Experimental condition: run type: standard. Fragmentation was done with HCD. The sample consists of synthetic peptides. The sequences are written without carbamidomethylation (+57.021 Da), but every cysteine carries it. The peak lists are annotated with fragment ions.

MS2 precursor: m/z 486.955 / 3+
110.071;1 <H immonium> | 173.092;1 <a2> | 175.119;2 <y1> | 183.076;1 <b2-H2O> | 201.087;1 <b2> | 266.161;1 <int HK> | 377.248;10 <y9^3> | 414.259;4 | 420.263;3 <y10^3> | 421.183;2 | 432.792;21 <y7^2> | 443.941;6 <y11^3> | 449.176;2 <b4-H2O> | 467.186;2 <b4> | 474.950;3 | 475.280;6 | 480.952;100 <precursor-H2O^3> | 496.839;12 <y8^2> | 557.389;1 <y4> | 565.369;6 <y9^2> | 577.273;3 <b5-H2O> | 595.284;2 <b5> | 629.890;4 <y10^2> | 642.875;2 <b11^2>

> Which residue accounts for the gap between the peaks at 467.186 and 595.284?
Gap of 128.098 observed, consistent with residue mass 128.095 for lysine (K).

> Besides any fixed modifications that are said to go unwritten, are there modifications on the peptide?
No, none.

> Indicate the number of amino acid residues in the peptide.
12 residues.

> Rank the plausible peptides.
EAEHKPPLLIRR
P(correct): 0.99